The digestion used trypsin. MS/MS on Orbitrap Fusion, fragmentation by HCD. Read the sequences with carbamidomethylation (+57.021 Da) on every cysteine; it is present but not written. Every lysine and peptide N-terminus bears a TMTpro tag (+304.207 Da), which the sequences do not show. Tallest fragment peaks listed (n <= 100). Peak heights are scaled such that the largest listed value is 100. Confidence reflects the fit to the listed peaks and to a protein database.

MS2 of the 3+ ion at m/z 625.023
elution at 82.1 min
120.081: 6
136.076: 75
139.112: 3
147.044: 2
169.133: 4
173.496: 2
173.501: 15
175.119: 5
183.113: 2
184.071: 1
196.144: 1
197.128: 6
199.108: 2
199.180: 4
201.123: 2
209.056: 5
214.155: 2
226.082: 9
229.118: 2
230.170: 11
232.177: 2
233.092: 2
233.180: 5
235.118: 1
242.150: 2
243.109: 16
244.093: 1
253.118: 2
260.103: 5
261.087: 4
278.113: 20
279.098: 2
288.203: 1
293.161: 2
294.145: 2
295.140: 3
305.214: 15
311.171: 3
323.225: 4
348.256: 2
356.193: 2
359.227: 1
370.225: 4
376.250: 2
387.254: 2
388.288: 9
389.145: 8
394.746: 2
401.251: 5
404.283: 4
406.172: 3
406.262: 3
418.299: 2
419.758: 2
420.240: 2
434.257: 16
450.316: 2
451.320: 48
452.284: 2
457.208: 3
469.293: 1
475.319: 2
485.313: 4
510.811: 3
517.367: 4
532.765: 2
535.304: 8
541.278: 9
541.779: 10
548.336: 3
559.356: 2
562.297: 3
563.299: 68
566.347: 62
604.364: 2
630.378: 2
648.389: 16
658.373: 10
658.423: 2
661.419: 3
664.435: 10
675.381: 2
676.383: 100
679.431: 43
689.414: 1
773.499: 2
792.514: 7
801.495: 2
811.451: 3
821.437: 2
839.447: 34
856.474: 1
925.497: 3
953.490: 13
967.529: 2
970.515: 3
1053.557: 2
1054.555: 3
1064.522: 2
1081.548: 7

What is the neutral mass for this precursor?
From (m/z − 1.00728) × 3 we get 1872.047 Da.

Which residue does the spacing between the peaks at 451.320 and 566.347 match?
A gap of 115.027 fits aspartate (D), residue mass 115.027.

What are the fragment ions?
451.32  y1
566.35  y2
679.43  y3
792.51  y4
434.26  b1
563.30  b2
676.38  b3
839.45  b4
953.49  b5
1081.55  b6
548.34  y2-18
661.42  y3-18
658.37  b3-18
821.44  b4-18
1064.52  b6-17
406.26  a1
535.30  a2
648.39  a3
811.45  a4
925.50  a5
1053.56  a6
201.12  int LD-28
214.16  int QL-28
229.12  int LD
242.15  int QL
243.11  int NQ
278.11  int YN
356.19  int NQL
406.17  int YNQ
136.08  imm(Y)
305.21  whole tag

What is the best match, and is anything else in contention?
EEIYNQLLDK
Match confidence: 0.99

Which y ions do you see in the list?
y1, y2, y3 and y4.

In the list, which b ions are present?
b1, b2, b3, b4, b5 and b6.